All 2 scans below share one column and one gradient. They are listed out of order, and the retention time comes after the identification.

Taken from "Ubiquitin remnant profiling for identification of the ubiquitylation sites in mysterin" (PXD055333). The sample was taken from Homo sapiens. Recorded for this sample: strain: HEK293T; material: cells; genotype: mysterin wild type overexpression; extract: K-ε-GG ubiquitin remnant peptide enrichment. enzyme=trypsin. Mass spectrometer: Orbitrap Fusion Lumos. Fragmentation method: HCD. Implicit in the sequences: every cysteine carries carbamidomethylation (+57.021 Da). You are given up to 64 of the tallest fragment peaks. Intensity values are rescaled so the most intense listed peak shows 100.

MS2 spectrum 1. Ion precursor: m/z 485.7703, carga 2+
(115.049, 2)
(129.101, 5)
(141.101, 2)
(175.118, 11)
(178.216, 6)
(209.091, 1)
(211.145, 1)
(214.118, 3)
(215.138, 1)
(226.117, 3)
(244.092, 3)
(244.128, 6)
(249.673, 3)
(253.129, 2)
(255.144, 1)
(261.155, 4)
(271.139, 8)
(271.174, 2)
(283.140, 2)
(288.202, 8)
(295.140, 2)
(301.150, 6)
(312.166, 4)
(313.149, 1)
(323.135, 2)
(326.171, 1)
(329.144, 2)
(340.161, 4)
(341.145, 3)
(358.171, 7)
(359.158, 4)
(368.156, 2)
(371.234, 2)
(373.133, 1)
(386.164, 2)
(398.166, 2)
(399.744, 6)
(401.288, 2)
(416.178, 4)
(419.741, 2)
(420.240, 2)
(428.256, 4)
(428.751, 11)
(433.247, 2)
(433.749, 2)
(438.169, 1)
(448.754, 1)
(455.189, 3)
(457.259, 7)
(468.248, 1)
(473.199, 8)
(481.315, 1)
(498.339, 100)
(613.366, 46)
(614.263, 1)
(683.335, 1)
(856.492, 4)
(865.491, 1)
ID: DK(gg)DPILR (prob. 99%)
Matched peaks: 175.118 is y1, 211.145 is internal-PI, 249.673 is y4++, 271.174 is y2-NH3, 288.202 is y2, 326.171 is internal-DPI, 340.161 is b2-H2O, 341.145 is b2-NH3, 358.171 is b2, 401.288 is y3, 419.741 is y6-NH3++, 420.240 is y6-NH3++ isotope, 428.256 is y6++, 455.189 is b3-H2O, 473.199 is b3, 481.315 is y4-NH3, 498.339 is y4, 613.366 is y5, 683.335 is b5
RT (min): 41.2

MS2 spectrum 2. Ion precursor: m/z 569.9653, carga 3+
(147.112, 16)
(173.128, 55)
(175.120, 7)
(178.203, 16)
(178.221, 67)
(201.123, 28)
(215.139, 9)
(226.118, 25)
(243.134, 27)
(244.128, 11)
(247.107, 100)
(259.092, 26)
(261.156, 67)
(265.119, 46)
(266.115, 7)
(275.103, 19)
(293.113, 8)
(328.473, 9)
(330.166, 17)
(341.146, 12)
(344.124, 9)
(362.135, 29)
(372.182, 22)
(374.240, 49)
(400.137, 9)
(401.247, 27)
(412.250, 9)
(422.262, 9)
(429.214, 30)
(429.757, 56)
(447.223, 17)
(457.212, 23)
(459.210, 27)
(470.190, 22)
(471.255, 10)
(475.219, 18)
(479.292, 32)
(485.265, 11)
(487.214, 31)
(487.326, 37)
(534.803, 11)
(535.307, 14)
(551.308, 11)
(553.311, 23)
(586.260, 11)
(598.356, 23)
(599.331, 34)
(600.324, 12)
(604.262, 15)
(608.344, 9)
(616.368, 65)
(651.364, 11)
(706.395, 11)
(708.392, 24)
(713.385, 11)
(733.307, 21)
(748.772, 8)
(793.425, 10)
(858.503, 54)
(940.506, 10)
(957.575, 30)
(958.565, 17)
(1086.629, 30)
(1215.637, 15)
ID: EYSLEEVK(gg)ELLNK (prob. 99%)
Matched peaks: 147.112 is y1, 173.128 is internal-SL-CO, 201.123 is internal-SL, 215.139 is internal-LE-CO, 243.134 is internal-LE, 244.128 is y2-NH3, 259.092 is internal-EE, 261.156 is y2, 265.119 is a2, 275.103 is b2-H2O, 293.113 is b2, 330.166 is internal-SLE, 362.135 is b3-H2O, 374.240 is y3, 429.757 is y6++, 459.210 is internal-SLEE, 471.255 is internal-EVK(gg), 475.219 is b4-H2O, 479.292 is y7++, 487.326 is y4, 534.803 is y8-H2O++, 535.307 is y8-H2O++ isotope, 598.356 is y5-H2O, 604.262 is b5-H2O, 616.368 is y5, 708.392 is y11++, 733.307 is b6-H2O, 858.503 is y6, 957.575 is y7, 1086.629 is y8
RT (min): 81.0